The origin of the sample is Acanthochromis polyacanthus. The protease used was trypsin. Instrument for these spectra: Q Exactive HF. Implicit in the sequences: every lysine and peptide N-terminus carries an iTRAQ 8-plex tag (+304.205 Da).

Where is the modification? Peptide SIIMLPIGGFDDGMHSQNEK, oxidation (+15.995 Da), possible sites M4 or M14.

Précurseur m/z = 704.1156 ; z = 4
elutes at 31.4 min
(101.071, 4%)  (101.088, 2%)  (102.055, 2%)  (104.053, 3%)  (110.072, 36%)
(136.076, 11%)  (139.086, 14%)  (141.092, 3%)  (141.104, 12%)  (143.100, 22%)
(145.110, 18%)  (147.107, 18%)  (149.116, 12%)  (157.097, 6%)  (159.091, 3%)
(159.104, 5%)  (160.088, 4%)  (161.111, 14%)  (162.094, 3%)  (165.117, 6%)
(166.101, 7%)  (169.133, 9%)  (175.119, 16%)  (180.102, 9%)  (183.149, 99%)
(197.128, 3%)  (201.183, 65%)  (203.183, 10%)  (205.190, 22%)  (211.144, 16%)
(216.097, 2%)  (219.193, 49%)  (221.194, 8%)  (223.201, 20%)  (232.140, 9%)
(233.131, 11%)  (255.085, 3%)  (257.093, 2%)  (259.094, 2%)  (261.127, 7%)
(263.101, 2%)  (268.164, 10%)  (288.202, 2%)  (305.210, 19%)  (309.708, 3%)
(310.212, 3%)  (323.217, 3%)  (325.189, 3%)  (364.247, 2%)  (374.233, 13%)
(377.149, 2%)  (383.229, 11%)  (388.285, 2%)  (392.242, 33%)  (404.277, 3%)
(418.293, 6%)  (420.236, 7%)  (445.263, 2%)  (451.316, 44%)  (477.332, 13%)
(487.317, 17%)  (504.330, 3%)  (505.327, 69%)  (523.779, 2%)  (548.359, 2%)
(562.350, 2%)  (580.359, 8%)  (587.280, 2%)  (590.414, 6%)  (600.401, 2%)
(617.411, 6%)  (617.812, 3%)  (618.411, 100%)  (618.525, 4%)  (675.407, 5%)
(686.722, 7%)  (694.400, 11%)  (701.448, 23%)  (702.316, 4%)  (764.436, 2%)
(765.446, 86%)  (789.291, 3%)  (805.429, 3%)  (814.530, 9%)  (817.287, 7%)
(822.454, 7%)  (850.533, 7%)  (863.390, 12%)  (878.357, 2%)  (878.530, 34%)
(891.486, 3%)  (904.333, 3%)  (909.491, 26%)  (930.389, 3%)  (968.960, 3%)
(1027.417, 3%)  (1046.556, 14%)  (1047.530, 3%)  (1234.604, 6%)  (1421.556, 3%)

Modified at M4: SIIM(+15.99)LPIGGFDDGMHSQNEK. When tested against b4 at 765.446, y13^2 at 863.390 and b5 at 878.530, the placement at M4 holds and the placement at M14 does not.

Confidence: 0.99
Ions assigned: imm. Q = 101.071, imm. E = 102.055, imm. M = 104.053, imm. H = 110.072, internal-LP-28 = 183.149, internal-LP = 211.144, internal-SQ = 216.097, internal-IM(+15.99)-28 = 233.131, internal-IM(+15.99) = 261.127, internal-FD = 263.101, internal-PIG = 268.164, whole tag = 305.210, a1 = 364.247, b1 = 392.242, y1 = 451.316, a2 = 477.332, b2-18 = 487.317, b2 = 505.327, y6^2 = 523.779, y2-18 = 562.350, y2 = 580.359, internal-PIGGFD = 587.280, a3 = 590.414, b3-18 = 600.401, y8^2 = 617.812, b3 = 618.411, y3 = 694.400, b4-64 = 701.448, b4 = 765.446, y4-17 = 805.429, b5-64 = 814.530, y4 = 822.454, a5 = 850.533, y13^2 = 863.390, b5 = 878.530, y5-18 = 891.486, y5 = 909.491, y6 = 1046.556, y8 = 1234.604